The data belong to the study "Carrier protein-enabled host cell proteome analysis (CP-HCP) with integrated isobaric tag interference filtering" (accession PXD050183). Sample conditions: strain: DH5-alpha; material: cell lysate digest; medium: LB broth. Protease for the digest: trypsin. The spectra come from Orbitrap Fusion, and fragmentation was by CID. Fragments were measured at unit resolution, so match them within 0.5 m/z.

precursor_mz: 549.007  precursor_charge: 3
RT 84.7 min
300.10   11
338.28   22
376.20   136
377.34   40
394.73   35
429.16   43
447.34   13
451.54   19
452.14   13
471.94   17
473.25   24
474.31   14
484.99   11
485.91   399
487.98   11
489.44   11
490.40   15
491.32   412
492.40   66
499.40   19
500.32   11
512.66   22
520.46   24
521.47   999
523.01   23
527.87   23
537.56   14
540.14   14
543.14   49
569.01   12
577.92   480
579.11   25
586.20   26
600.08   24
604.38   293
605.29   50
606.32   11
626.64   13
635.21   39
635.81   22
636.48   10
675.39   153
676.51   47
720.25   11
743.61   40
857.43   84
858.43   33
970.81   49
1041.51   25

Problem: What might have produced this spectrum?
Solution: (+229.16)-IAESINIALDK(+229.16) [near certain]

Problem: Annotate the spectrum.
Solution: b8^2+ at 521.47; b9^2+ at 577.92; y2 at 491.32; b7^2+ at 485.91; y3 at 604.38; y4 at 675.39; y1 at 376.20; b6 at 857.43; y2 isotope at 492.40; y3 isotope at 605.29; y4 isotope at 676.51; b6^2+ at 429.16; y1 isotope at 377.34; y5^2+ at 394.73; b6 isotope at 858.43; b8 at 1041.51; y2-H2O at 473.25; y4^2+ at 338.28

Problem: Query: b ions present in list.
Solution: b6, b7, b8 and b9.

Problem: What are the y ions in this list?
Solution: y1, y2, y3, y4 and y5.